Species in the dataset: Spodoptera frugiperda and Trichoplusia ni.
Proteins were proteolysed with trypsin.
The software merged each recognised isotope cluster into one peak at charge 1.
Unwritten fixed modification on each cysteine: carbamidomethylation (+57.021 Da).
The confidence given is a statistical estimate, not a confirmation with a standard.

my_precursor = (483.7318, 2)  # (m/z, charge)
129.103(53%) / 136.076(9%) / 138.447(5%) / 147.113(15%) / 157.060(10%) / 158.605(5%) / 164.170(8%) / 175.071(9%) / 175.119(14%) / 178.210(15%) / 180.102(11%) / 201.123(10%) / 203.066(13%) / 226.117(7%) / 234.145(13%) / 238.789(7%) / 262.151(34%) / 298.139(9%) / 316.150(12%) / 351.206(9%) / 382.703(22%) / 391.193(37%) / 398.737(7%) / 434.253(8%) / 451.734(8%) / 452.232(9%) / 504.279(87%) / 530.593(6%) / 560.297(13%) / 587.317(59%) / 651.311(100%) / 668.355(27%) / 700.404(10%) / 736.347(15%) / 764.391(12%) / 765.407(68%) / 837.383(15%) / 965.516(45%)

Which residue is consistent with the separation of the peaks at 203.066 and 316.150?
Subtraction gives 113.084, which matches the residue mass of leucine or isoleucine (L/I) (113.084).

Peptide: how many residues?
Residue count: 8.

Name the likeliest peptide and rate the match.
SDIM(ox)LESR (almost certain)

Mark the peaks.
a(2) 175.071; y(1) 175.119; b(2) 203.066; y(2) 262.151; b(3)-H2O 298.139; b(3) 316.150; y(6)^2+ 382.703; y(3) 391.193; precursor-CH4SO^2+ 451.734; precursor-CH4SO^2+ isotope 452.232; y(4) 504.279; y(5)-CH4SO 587.317; y(5) 651.311; y(6) 764.391